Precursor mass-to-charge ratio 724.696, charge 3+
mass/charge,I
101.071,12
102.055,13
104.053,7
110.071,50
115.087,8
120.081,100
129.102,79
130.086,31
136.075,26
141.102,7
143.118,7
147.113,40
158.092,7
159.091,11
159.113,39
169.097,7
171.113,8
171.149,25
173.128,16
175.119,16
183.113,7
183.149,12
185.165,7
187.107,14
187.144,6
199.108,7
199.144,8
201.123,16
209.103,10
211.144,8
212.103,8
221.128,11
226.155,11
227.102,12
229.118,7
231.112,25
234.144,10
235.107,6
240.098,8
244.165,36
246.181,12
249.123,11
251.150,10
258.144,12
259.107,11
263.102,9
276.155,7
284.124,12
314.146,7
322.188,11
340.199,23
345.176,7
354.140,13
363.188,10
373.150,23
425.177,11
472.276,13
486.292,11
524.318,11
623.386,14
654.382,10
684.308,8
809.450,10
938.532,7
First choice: QQNAQGGFSSTQDTVVALHAL (0.90)
Chemical formula: C92H146N28O33; Theoretical neutral mass: 2171.0607 Da; Matched intensity: 27%; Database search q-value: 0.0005; Precursor neutral mass: 2171.066 Da; Order not shown by the fragments: Q1-G7, F8-Q12, D13-V15, A17-L18, H19-L21
Fragment matches: 340.199 is y3, 524.318 is y5, 623.386 is y6, 938.532 is y9, 684.308 is b7, 322.188 is y3-H2O, 240.098 is b2-NH3, 354.140 is b3-NH3, 425.177 is b4-NH3, 101.071 is a1, 314.146 is int(QNA), 110.071 is immonium H, 120.081 is immonium F

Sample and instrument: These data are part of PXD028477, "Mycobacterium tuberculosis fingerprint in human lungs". Species in the dataset: Homo sapiens and Mycobacterium tuberculosis H37Rv. Experimental condition: material: exhaled breath condensate; extract: total protein, trypsin digest. Protein cleavage by trypsin. MS used: Q Exactive HF-X.